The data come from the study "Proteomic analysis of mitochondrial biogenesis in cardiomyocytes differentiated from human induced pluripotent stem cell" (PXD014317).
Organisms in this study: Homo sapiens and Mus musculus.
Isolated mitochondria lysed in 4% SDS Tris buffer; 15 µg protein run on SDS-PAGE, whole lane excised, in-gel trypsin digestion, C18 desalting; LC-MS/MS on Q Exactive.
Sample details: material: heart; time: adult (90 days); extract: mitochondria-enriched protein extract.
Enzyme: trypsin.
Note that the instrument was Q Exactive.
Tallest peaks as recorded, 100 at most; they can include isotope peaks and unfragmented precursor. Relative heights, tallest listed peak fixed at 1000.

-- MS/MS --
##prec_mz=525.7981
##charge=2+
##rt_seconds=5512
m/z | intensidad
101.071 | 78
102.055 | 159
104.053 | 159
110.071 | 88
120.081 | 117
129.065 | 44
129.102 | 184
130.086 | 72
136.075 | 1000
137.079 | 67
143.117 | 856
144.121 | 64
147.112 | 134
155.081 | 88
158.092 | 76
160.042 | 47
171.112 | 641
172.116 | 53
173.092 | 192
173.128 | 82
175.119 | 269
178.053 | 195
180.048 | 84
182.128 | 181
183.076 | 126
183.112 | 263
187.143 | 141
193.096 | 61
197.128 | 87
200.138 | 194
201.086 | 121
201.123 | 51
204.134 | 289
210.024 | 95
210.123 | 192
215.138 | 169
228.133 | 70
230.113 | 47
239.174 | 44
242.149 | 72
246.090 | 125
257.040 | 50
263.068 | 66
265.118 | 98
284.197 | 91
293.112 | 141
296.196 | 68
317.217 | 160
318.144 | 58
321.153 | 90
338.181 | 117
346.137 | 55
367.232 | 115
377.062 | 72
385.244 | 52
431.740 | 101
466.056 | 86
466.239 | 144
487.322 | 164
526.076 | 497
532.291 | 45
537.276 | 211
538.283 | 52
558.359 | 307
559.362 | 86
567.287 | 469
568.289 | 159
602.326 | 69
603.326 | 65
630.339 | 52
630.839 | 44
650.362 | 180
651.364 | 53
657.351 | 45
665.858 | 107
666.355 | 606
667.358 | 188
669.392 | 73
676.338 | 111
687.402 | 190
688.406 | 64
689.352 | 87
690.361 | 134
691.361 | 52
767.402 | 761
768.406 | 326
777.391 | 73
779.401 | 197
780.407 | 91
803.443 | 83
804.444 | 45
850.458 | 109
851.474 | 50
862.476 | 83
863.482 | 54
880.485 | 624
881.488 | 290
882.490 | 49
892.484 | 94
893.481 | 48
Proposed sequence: AVLTVTQYR (confidence 0.99)
PTMs: none
Formula: C47H79N13O14
Monoisotopic mass: 1049.5869 Da
Explained intensity: 53%
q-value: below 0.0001
Source protein: Acyl-CoA dehydrogenase family member 11 (Acad11, Q80XL6)
Residues: 40-48
Precursor neutral mass: 1049.582 Da
Ions assigned: imm Y at 136.075, a2 at 143.117, y6 at 767.402, b2 at 171.112, y7 at 880.485, y5 at 666.355, y4 at 567.287, y6 13C at 768.406, y7 13C at 881.488, y1 at 175.119, internal TV-H2O at 183.112, y5 13C at 667.358, internal LT at 215.138, y4 13C at 568.289, y3 at 466.239, internal LT-CO at 187.143, y2 at 338.181, b4-H2O at 367.232, y7-H2O²⁺ at 431.740, b3 at 284.197, y2-NH3 at 321.153, internal LT-H2O at 197.128, y7-H2O at 862.476, internal TV-CO at 173.128, imm Q at 101.071, y1-NH3 at 158.092, imm Y 13C at 137.079, a2 13C at 144.121, y7-H2O 13C at 863.482, b2 13C at 172.116, b4 at 385.244, internal TV at 201.123, y7 13C2 at 882.490, internal TQ at 230.113